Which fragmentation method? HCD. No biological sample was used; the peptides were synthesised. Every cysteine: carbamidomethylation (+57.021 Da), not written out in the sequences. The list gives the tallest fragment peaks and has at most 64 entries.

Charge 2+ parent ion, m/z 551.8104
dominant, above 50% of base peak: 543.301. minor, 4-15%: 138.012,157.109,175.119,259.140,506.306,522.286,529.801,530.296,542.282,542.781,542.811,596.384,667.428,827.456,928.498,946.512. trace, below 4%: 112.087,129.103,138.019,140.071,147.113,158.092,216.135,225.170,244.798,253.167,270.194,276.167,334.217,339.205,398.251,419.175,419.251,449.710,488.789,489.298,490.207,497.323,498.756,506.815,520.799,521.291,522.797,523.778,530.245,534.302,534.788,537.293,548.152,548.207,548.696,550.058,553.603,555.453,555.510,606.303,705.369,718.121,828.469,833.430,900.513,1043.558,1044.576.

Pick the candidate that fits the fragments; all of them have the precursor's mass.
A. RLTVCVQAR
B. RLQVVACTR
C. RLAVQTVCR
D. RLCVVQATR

The answer is B.

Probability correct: 99%
Fragment assignments: R-17 immonium 112.09, y1-18 157.11, y1-17 158.09, y1 175.12, b2-17 253.17, y2-17 259.14, b2 270.19, y2 276.17, b6^2+ 334.22, b3 398.25, y3-17 419.18, y4-17 490.21, b4 497.32, prec-18^2+ 542.81, prec-17^2+ 543.30, b5 596.38, y5 606.30, b6 667.43, y6 705.37, b7 827.46, y7 833.43, a8 900.51, b8 928.50, y8 946.51